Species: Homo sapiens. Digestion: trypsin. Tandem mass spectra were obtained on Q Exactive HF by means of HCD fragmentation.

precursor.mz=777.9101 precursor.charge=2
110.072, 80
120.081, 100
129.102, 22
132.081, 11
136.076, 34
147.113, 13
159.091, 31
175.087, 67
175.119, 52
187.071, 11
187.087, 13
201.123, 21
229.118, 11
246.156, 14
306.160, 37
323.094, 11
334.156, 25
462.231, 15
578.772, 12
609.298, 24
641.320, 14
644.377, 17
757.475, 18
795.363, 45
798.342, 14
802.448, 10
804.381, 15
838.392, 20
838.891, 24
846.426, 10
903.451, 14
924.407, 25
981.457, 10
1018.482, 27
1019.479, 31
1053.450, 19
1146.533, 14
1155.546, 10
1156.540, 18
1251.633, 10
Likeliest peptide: FRDTYDAVLWLR [highly likely, 90%]
Modifications: none | Formula: C73H107N19O19 | Mass error: +4.2 ppm | Backbone bonds with an ion: 3 of 11 | Observed mass: 1553.806 Da | Order not fixed by the main ion series: F1-R2, D3-D6, A7-L11
Peaks accounted for: 175.12 y_1 | 757.48 y_6 | 1251.63 y_10 | 798.34 b_6 | 120.08 immonium F | 136.08 immonium Y | 159.09 immonium W